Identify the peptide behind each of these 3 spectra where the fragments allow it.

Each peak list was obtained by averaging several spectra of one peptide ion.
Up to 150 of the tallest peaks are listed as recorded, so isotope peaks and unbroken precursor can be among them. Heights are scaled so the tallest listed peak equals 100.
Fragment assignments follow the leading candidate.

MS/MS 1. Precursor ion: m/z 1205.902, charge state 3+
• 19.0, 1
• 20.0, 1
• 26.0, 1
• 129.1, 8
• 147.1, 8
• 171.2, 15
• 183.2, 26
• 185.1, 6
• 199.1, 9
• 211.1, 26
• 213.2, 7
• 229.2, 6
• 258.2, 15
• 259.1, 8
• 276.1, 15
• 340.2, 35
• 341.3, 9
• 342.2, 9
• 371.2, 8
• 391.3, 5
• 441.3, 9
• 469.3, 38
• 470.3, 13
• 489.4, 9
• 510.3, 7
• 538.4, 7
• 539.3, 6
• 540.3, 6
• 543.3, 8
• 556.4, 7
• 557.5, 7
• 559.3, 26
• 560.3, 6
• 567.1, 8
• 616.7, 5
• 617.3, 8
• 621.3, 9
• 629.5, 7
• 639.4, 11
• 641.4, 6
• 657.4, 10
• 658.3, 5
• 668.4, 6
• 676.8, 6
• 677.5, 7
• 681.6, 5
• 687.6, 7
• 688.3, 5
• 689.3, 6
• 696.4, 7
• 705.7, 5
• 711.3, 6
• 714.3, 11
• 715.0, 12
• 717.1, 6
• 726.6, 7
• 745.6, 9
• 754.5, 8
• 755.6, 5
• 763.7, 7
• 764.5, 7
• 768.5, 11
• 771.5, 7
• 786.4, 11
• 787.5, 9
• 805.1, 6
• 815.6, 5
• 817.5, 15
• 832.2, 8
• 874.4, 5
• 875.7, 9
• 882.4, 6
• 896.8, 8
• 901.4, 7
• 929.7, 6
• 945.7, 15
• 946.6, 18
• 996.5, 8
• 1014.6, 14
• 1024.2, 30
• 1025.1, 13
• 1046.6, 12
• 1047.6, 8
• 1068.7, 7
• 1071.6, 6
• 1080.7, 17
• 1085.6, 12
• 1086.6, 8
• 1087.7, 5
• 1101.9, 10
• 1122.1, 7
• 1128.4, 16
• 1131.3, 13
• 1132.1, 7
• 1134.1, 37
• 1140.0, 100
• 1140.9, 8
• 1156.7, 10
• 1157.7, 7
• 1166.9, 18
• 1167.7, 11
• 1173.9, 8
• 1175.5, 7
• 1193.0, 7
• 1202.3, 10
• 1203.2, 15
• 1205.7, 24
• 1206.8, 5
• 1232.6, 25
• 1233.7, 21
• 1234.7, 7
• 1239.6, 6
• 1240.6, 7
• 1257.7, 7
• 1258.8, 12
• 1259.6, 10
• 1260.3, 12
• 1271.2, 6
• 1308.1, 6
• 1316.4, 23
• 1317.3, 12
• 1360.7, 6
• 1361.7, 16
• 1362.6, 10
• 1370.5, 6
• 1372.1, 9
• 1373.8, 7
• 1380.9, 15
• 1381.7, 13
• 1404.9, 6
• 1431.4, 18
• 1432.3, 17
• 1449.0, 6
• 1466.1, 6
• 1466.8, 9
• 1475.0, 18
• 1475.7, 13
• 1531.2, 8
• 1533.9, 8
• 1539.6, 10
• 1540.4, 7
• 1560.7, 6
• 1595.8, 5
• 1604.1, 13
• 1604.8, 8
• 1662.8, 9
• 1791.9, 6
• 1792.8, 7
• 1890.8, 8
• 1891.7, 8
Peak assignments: y(32)+++ (1140.0); y(32)-H2O+++ (1134.1); y(19)++ (1024.2); y(5) (559.3); y(11) (1232.6); y(11) 13C (1233.7); y(22)++ (1166.9); y(28)++ (1475.0); y(20)++ (1080.7); y(12) (1361.7); b(22)++ (1128.4); y(7) (817.5); a(2) (171.2); y(2) (276.1); y(2)-H2O (258.2); y(21)++ (1131.3); y(9) (1046.6); a(6) (639.4); y(23)++ (1202.3); y(29)++ (1539.6); y(12) 13C (1362.6); b(2) (199.1); y(15) (1662.8); y(1)-H2O (129.1); y(9) 13C (1047.6); y(1) (147.1); b(7) (754.5); b(5) (538.4); y(10) (1175.5); y(16) 13C (1792.8); y(5) 13C (560.3); y(16) (1791.9); y(6) (688.3)
Ranked matches:
1) VVPLEESTENN[Deamidated]AATIGVVEETAEGETKEEAPDEK (confidence 70%)
2) VVPLEESTEN[Deamidated]NAATIGVVEETAEGETKEEAPDEK (confidence 30%)
These differ only in where the modification sits.

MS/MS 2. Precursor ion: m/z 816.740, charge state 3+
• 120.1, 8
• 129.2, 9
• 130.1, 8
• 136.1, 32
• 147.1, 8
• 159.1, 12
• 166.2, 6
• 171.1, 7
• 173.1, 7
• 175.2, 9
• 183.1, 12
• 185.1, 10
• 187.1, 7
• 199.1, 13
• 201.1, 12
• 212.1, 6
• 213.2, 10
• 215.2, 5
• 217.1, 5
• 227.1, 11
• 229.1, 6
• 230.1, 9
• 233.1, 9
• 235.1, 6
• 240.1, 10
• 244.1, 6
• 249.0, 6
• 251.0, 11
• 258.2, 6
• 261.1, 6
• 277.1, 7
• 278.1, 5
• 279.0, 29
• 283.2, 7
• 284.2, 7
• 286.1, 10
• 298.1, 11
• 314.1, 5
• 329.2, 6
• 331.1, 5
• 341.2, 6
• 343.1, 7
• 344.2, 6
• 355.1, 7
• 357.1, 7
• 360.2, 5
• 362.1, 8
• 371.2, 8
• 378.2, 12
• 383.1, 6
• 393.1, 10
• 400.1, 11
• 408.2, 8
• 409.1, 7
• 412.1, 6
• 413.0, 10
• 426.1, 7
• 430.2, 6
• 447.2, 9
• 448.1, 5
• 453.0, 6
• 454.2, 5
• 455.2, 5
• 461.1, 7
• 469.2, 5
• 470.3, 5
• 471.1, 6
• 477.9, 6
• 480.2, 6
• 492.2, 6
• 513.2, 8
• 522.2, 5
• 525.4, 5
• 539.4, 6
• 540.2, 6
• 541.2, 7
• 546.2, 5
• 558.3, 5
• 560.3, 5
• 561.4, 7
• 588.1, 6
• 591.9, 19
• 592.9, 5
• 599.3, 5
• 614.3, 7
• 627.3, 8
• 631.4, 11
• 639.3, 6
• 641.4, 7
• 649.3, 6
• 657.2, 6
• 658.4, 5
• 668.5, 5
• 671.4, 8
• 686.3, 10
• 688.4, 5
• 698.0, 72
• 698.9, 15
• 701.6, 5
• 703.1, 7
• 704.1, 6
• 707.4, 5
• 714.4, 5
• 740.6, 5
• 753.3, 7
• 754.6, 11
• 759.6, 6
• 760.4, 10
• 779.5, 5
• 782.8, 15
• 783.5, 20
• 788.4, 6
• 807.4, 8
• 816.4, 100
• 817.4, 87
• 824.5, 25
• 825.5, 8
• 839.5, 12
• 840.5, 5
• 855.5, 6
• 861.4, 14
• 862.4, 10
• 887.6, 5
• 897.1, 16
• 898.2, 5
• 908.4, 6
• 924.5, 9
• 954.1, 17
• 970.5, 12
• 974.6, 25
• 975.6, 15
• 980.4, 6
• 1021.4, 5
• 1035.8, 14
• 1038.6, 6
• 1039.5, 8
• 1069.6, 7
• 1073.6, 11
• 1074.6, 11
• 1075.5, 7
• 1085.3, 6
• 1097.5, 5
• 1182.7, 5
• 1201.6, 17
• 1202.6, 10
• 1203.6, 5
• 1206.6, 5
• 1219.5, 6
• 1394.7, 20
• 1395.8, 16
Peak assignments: y(14)++ (698.0); Y immonium (136.1); b(2) (279.0); y(14) (1394.7); y(12)++ (591.9); y(14) 13C (1395.8); y(18)++ (897.1); b(3) (378.2); y(17)++ (839.5); y(15)++ (754.6); a(2) (251.0); y(9) (924.5); y(1) (147.1); y(7) (671.4); y(4) (362.1); b(4) (541.2); y(10) (1038.6); b(2)-H2O (261.1); y(13)++ (649.3); b(12)-H2O++ (668.5); y(12) (1182.7)
Ranked matches:
1) YDVYN[Deamidated]DLGLPDSGNPRPVLGGTK (confidence 98%)
Backbone bonds with an ion: 14 of 22

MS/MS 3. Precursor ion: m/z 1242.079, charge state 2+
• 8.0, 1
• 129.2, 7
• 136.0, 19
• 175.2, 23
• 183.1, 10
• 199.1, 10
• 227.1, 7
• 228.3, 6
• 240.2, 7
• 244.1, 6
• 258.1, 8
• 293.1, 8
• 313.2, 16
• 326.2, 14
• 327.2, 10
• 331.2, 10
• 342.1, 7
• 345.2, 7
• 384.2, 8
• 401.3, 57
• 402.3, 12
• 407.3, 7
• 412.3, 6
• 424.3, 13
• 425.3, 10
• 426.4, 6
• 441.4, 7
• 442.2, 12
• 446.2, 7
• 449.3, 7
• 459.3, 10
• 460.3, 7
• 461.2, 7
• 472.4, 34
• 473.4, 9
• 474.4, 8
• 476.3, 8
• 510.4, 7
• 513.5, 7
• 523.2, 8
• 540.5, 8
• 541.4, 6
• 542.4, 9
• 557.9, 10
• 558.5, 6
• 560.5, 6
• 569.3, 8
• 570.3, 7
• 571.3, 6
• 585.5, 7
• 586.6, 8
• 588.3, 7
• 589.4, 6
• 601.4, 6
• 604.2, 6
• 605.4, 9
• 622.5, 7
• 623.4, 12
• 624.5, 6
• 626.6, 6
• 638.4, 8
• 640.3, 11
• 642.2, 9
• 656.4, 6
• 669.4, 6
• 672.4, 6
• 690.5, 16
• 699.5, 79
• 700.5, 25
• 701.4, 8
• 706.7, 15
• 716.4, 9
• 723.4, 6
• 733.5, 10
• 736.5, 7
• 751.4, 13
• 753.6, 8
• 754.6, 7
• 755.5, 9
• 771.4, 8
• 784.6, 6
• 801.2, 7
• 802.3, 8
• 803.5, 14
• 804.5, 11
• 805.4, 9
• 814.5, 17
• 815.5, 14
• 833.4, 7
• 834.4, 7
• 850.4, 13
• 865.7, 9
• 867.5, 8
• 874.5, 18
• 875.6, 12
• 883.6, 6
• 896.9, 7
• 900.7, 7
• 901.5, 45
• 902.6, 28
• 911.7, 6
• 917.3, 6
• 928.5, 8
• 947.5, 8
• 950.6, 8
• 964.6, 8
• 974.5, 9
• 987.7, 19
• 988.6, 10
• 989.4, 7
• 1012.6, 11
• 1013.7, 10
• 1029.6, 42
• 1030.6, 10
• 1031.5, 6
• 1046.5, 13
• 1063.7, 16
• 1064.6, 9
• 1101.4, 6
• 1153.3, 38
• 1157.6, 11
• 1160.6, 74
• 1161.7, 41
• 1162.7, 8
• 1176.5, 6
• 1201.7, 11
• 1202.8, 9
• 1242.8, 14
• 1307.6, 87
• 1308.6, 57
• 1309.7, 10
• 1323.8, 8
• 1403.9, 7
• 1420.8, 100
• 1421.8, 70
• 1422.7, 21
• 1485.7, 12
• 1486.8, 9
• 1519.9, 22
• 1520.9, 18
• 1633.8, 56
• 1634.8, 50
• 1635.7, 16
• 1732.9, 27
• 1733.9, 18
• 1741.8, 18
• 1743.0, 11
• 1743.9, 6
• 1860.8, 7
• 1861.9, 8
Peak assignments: y(13) (1420.8); y(12) (1307.6); y(7) (699.5); y(11) (1160.6); y(13) 13C (1421.8); y(3) (401.3); y(12) 13C (1308.6); y(15) (1633.8); y(15) 13C (1634.8); y(9) (901.5); y(10) (1029.6); y(11) 13C (1161.7); y(4) (472.4); y(9) 13C (902.6); y(16) (1732.9); y(7) 13C (700.5); y(1) (175.2); y(14) (1519.9); y(16) 13C (1733.9); y(14) 13C (1520.9); y(8) (814.5); b(10) (1063.7); b(8) (850.4); b(10)-NH3 (1046.5); b(7) (751.4); b(6) (623.4); y(3) 13C (402.3); y(10)-NH3 (1012.6); y(10) 13C (1030.6); b(10) 13C (1064.6); y(4) 13C (473.4); b(9)-NH3 (947.5); b(9) (964.6); y(3)-NH3 (384.2); b(12) (1323.8); b(2) (293.1); b(5)-H2O (476.3); y(5) (585.5); b(4) (407.3); b(8)-NH3 (833.4); a(7) (723.4); b(11) (1176.5); y(9)-H2O (883.6)
Ranked matches:
1) YEGGSEQVNVLFMQSDGGLAPER (confidence 99%)
Backbone bonds with an ion: 17 of 22

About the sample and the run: The sample was obtained from Zea mays. Precursor fragmentation: HCD. Fragments were measured at unit resolution, so match them within 0.5 m/z.